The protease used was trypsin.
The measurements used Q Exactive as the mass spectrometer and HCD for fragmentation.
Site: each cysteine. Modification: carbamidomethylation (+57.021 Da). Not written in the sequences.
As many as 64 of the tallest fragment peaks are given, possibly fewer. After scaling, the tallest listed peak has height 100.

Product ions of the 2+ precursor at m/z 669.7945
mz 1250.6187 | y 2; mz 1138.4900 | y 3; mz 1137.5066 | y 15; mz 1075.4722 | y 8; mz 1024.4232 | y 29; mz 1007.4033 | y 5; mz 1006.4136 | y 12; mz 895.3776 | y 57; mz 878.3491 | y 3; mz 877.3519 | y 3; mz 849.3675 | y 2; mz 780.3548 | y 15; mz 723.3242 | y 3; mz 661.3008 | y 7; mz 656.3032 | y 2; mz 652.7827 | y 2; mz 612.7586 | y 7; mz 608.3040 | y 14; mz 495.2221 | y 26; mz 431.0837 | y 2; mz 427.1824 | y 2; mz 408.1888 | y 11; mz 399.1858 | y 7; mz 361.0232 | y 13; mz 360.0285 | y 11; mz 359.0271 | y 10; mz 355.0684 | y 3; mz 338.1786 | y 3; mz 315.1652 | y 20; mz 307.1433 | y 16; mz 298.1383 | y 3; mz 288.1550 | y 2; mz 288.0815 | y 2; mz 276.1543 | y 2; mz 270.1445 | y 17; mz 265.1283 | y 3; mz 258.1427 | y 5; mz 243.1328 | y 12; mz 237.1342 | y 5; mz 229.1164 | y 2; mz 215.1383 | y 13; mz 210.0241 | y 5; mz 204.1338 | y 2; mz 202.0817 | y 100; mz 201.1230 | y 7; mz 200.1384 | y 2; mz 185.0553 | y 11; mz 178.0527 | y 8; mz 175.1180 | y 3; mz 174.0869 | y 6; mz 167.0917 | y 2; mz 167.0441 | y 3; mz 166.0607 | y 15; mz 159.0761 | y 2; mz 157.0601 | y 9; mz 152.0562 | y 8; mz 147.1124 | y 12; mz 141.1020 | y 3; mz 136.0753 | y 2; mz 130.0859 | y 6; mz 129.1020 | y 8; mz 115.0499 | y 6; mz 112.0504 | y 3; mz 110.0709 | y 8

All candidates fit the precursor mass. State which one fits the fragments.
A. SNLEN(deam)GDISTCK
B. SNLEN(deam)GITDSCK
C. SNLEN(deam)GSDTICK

Which one? A, SNLEN(deam)GDISTCK. Series b and y, matched ions: 11 for A, 9 for B and 9 for C.

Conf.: secure, 99%
Labelled peaks:
m/z 147.1124: y1+
m/z 307.1433: y2+
m/z 408.1888: y3+
m/z 495.2221: y4+
m/z 608.3040: y5+
m/z 780.3548: y7+
m/z 895.3776: y8+
m/z 1024.4232: y9+
m/z 1137.5066: y10+
m/z 202.0817: b2+
m/z 315.1652: b3+
m/z 129.1020: y1-H2O+
m/z 130.0859: y1-NH3+
m/z 878.3491: y8-NH3+
m/z 1006.4136: y9-H2O+
m/z 1007.4033: y9-NH3+
m/z 185.0553: b2-NH3+
m/z 298.1383: b3-NH3+
m/z 427.1824: b4-NH3+
m/z 174.0869: a2+
m/z 201.1230: internal IS
m/z 215.1383: internal LE-CO
m/z 229.1164: internal DI
m/z 243.1328: internal LE
m/z 288.0815: internal N(deam)GD